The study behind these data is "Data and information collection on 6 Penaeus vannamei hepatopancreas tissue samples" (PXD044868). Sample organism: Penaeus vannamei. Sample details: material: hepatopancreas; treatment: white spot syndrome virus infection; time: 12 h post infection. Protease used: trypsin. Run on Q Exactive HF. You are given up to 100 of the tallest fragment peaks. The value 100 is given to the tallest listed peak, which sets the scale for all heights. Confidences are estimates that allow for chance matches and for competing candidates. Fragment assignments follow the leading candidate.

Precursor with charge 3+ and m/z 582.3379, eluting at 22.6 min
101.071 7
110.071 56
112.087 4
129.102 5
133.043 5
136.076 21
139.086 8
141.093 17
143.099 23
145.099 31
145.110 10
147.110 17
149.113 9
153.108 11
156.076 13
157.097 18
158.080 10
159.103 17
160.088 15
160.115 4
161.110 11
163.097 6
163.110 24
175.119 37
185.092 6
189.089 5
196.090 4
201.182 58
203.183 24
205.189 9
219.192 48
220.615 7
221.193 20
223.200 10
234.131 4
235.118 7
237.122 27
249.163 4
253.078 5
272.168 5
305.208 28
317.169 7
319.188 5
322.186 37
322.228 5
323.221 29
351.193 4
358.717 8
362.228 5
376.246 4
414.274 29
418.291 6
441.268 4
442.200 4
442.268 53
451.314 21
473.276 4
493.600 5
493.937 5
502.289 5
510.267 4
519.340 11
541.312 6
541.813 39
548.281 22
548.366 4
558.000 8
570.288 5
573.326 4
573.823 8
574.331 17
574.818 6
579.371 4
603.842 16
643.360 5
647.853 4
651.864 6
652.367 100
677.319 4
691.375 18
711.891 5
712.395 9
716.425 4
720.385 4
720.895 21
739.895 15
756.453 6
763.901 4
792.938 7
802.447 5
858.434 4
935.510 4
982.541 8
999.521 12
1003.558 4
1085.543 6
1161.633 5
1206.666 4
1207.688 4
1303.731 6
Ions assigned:
175.119,y1
322.186,y2
548.281,y4
677.319,y5
1206.666,y7
603.842,y7^2+
1303.731,y8
652.367,y8^2+
442.268,b1
643.360,y8-18^2+
414.274,a1
756.453,int PPK(itraq8)E
110.071,imm. H
112.087,imm. R-17
Sequence: (itraq8)-HPPK(itraq8)EPEFR
Probability correct: 0.95
Modified residues: an iTRAQ 8-plex tag on the N-terminus and an iTRAQ 8-plex tag on K4 | Chemical formula: C66[13C]14H125N21[15N]2O20 | Calculated monoisotopic mass: 1743.9882 Da | Mass error: +2.1 ppm | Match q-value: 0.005 | Source protein: B30.2/SPRY domain-containing protein (C7M84_015836, A0A3R7MNG2) | Taxon: Penaeus vannamei | Observed mass: 1743.992 Da | Residues the ladder does not order: P3-K4, P6-E7